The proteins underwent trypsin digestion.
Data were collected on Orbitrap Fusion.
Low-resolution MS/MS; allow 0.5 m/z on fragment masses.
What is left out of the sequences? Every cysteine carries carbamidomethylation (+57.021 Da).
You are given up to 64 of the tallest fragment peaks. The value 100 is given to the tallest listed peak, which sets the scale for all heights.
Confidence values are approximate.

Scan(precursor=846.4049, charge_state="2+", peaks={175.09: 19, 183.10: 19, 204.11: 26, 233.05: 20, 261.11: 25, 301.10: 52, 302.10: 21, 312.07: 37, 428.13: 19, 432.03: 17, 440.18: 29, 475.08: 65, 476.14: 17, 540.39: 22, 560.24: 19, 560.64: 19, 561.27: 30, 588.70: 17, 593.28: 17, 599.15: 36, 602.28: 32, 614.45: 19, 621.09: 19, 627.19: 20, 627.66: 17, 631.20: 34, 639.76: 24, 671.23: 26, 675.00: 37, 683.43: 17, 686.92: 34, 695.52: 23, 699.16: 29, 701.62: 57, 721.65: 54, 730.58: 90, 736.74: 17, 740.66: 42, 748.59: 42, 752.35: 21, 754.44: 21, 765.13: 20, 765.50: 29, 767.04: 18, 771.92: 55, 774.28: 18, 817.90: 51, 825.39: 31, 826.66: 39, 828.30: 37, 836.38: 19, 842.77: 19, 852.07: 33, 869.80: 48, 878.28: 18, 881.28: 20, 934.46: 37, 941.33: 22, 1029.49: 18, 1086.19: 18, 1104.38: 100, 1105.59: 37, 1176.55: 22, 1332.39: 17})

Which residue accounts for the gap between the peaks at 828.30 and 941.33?
The peaks are 113.03 apart, matching leucine or isoleucine (L/I) with residue mass 113.08.

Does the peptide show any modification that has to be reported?
No, none to report.

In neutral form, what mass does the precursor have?
Multiplying (m/z − 1.00728) by 2 gives a neutral mass of 1690.795 Da.

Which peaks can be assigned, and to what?
175.09: y1 | 312.07: y2 | 440.18: y3 | 699.16: y6 | 828.30: y7 | 941.33: y8 | 1104.38: y9 | 1332.39: y11 | 261.11: b2 | 475.08: b4 | 233.05: a2 | 560.24: a5 | 836.38: a7 | 476.14: b4 13C

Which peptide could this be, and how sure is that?
YPVDIYLEGSDQHR
Est. probability: 99%

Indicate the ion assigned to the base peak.
m/z 1104.38 corresponds to y9, i.e. the last 9 residues (YLEGSDQHR), charge 1+.

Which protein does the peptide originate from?
Isoleucine--tRNA ligase (ileS, Q10YK7), residues 564 to 577.

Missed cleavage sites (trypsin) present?
None present.

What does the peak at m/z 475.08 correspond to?
That's b4 at m/z 475.08, in other words the first 4 residues (YPVD), charge 1+.